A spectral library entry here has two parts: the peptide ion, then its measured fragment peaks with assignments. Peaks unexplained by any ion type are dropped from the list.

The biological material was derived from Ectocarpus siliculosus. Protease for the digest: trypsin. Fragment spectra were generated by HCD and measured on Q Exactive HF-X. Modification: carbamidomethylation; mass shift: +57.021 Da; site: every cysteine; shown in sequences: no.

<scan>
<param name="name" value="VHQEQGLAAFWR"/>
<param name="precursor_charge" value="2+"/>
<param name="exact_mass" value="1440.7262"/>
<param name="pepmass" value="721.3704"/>
<MZ>110.072 120.081 159.093 175.119 209.140 237.135 266.125 365.194 494.236 579.306 594.302 650.339 663.325 671.837 712.862 820.448 948.508 1077.549 1188.591 1205.607</MZ>
<RelativeIntensity>0.25 0.19 0.06 0.17 0.20 1.00 0.11 0.28 0.07 0.06 0.08 0.11 0.07 0.48 0.10 0.20 0.19 0.35 0.13 0.60</RelativeIntensity>
<assignment>"Imm-H" "Imm-F" "Imm-W" "y_1" "a_2" "b_2" "int. HQ" "b_3" "b_4" "y_4" "y_10-H2O^2+" "y_5" "y_11-NH3^2+" "y_11^2+" "parent-NH3^2+" "y_7" "y_8" "y_9" "y_10-NH3" "y_10"</assignment>
</scan>
Estimated confidence: firm, 99%

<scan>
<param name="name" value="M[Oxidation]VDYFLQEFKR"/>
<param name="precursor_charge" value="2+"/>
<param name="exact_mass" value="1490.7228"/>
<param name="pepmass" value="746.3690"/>
<MZ>120.081 136.076 175.119 219.116 242.150 247.111 298.140 362.136 557.286 707.386 714.369 820.466 967.538 1130.602 1245.626</MZ>
<RelativeIntensity>0.50 0.50 0.87 1.00 0.17 0.38 0.20 0.46 0.37 0.33 0.24 0.40 0.46 0.38 0.64</RelativeIntensity>
<assignment>"Imm-F" "Imm-Y" "y_1" "a_2" "int. LQ" "b_2" "b_3-CH4SO" "b_3" "y_8-NH3^2+" "y_5" "parent-CH4SO^2+" "y_6" "y_7" "y_8" "y_9"</assignment>
</scan>
Estimated confidence: firm, 99%